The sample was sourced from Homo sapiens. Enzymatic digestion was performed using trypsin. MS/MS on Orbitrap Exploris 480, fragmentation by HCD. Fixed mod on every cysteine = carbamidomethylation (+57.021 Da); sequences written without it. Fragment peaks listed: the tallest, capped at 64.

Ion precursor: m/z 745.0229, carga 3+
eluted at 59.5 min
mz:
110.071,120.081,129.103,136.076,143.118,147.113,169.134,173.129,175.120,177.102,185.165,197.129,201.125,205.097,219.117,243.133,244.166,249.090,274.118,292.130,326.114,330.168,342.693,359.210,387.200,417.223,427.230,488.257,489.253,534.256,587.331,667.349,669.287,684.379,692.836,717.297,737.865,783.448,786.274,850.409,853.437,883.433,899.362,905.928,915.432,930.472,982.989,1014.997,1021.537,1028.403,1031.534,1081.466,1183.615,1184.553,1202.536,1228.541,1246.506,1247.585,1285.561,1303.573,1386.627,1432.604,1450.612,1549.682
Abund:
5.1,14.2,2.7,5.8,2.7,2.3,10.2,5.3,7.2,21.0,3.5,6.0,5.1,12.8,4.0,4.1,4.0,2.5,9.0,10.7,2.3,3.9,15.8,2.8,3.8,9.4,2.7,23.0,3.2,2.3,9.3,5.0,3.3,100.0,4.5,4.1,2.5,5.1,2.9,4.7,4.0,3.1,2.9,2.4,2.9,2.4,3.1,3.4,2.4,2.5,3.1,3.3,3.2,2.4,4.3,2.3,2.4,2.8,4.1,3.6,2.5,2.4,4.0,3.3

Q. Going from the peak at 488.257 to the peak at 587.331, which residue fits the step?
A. They sit 99.074 apart, and that matches valine (V) (residue mass 99.068).

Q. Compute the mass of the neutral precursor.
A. 2232.047 Da, where the mass equals 3 times (m/z − 1.00728).

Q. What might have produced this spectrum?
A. GFSLELSDHSETM[Oxidation]VPVAGQGR (0.99)

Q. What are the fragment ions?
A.
| m/z | ion |
|---|---|
| 110.07 | Imm-H |
| 120.08 | Imm-F |
| 169.13 | int(VP-CO) |
| 173.13 | int(SL-CO) |
| 175.12 | y1 |
| 177.10 | a2 |
| 197.13 | int(VP) |
| 201.13 | int(SL) |
| 205.10 | b2 |
| 243.13 | int(LE) |
| 249.09 | int(TM[Oxidation]) |
| 274.12 | b3-H2O |
| 292.13 | b3 |
| 330.17 | int(SLE) |
| 342.69 | y7^2 |
| 387.20 | b4-H2O |
| 417.22 | y4 |
| 488.26 | y5 |
| 534.26 | b5 |
| 587.33 | y6 |
| 667.35 | y7-NH3 |
| 684.38 | y7 |
| 692.84 | y13^2 |
| 783.45 | y8 |
| 850.41 | y16^2 |
| 905.93 | y17-H2O^2 |
| 930.47 | y9 |
| 982.99 | y19-CH4SO^2 |
| 1015.00 | y19^2 |
| 1031.53 | y10 |
| 1183.62 | y12-CH4SO |
| 1202.54 | b11 |
| 1247.59 | y12 |
| 1285.56 | b12-H2O |
| 1303.57 | b12 |
| 1386.63 | b13-CH4SO |
| 1432.60 | b13-H2O |
| 1450.61 | b13 |
| 1549.68 | b14 |

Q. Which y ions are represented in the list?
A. y1, y4, y5, y6, y7, y8, y9, y10, y12, y13, y16 and y19.

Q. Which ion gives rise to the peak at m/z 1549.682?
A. m/z 1549.682, ion b14, the first 14 residues (GFSLELSDHSETMV), charge 1+.

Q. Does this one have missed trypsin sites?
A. The peptide contains none.